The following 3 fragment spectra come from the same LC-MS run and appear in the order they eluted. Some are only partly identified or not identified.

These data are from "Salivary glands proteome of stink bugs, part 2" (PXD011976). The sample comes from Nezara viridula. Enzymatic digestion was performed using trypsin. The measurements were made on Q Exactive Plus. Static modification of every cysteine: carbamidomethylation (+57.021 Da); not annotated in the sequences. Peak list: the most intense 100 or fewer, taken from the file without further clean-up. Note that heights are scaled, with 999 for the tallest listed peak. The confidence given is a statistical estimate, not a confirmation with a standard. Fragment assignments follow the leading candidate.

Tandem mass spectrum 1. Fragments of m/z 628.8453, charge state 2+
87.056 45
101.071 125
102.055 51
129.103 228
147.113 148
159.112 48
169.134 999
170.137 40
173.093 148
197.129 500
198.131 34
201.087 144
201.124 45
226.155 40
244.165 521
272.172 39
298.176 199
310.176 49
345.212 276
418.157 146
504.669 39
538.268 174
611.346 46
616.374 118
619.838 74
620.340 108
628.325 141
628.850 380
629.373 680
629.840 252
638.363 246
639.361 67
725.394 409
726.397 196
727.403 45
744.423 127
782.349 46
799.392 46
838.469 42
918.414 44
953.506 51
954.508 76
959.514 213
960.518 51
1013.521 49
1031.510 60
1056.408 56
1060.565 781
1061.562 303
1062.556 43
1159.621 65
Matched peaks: no ion series assigned
Peptide: unassigned

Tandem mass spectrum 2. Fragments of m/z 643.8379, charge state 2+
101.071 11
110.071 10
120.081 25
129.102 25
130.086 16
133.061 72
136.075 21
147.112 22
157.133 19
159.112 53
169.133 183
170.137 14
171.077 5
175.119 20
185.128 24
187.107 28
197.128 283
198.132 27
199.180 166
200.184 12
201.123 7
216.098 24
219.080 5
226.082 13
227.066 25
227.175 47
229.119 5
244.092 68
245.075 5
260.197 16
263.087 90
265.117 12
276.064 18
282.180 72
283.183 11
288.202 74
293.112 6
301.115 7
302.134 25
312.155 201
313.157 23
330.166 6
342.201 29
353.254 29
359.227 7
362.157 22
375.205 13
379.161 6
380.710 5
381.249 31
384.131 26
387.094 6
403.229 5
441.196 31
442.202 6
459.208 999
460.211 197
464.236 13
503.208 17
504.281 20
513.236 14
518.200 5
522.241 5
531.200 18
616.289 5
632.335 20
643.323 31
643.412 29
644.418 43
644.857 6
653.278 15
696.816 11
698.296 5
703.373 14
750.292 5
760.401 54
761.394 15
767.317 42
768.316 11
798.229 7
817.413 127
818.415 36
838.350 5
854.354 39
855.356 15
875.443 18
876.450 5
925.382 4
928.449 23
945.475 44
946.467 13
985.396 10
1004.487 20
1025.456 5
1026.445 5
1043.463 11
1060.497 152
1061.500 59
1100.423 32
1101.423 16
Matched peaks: no ion series assigned
Peptide: unidentified

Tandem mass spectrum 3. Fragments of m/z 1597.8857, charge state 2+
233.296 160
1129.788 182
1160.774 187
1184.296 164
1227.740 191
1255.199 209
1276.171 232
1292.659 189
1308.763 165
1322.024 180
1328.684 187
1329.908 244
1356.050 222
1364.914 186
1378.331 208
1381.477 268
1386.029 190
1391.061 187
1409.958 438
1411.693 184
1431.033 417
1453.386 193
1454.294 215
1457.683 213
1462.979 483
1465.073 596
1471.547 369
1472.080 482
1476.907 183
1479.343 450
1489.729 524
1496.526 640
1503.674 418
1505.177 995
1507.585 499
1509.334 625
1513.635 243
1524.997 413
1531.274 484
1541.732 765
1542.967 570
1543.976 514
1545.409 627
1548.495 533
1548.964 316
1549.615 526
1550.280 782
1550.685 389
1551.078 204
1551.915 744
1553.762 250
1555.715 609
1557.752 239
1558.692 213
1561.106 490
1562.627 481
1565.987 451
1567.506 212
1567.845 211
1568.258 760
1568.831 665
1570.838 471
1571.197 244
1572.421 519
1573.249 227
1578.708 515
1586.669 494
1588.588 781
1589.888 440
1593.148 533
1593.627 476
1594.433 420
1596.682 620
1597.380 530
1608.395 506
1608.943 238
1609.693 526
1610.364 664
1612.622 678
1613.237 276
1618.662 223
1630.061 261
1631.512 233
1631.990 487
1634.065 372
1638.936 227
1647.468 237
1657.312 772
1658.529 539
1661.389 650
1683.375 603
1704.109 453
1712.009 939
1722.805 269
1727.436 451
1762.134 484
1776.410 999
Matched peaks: no ion series assigned
Peptide: unidentified